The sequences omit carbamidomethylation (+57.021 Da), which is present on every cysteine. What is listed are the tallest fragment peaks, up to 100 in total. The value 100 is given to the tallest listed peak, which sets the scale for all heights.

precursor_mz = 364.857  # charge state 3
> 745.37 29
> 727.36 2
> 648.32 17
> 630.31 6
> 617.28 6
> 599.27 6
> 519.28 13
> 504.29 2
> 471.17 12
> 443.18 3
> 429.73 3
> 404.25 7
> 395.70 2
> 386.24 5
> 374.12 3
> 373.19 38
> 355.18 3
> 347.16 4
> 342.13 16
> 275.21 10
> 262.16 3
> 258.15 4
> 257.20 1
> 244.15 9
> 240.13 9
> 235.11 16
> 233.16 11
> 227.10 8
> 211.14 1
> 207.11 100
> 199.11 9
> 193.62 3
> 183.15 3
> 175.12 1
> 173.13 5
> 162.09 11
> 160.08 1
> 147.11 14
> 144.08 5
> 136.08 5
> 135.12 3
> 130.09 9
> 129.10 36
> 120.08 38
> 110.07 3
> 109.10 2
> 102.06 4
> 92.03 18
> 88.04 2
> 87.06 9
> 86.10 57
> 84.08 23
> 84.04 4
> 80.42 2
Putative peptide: SFLPEDEKK (firm)
Chemical formula: C49H77N11O17; Monoisotopic mass: 1091.5499 Da; Bond coverage: 7 of 8; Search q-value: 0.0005; Measured neutral mass: 1091.549 Da; Specificity: one end was not made by the enzyme
Annotated peaks:
84.04 imm(E-H2O)
84.08 imm(K-NH3)
86.10 imm(L/I)
88.04 imm(D)
102.06 imm(E)
120.08 imm(F)
129.10 y1-H2O
130.09 y1-NH3
147.11 y1
183.15 int(LP-CO)
193.62 y3-H2O 2+
199.11 int(PE-CO)
207.11 a2
211.14 int(LP)
227.10 int(PE)
235.11 b2
240.13 int(EK-H2O)
257.20 y2-H2O
258.15 int(EK)
275.21 y2
342.13 int(PED)
373.19 y6 2+
374.12 int(EDE)
386.24 y3-H2O
404.25 y3
429.73 y7 2+
471.17 int(PEDE)
519.28 y4
599.27 int(PEDEK)
630.31 y5-H2O
648.32 y5
727.36 y6-H2O
745.37 y6

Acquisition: The sample is from Rattus norvegicus. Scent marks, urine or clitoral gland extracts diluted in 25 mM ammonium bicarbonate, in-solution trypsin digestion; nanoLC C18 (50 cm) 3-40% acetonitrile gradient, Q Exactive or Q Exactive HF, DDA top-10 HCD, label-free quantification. Protease used: trypsin.